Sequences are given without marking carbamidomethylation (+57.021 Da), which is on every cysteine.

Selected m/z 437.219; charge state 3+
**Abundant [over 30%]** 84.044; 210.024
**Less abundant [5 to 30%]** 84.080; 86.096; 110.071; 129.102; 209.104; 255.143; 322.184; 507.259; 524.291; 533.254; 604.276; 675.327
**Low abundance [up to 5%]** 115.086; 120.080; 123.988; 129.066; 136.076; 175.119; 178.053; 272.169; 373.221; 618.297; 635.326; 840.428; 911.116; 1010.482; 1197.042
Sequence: AHLNAQAACTPR
Confidence in the match: high
Alternatives: none close
PTMs: only the fixed ones; Molecular formula: C53H88N20O17S; Share of listed intensity explained: 40%; Bond coverage: 9 of 11; From protein: Nestin (Nes, Q6P5H2); Observed mass: 1308.635 Da
Fragment annotation: imm(Q-NH3) = 84.04; imm(L/I) = 86.10; imm(H) = 110.07; y1 = 175.12; b2 = 209.10; y2-NH3 = 255.14; y2 = 272.17; b3 = 322.18; y3 = 373.22; b5 = 507.26; y4 = 533.25; y5 = 604.28; b6-NH3 = 618.30; b6 = 635.33; y6 = 675.33

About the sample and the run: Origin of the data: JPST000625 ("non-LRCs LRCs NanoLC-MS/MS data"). Species of origin: Mus musculus. Experimental condition: material: neural progenitor cells (CD133+CD24–), lateral ganglionic eminence; genotype: Tet-on H2B-GFP transgenic; treatment: doxycycline pulse at E9.5; time: embryonic day 17.5. Cleaved with trypsin. Spectrometer: Q Exactive.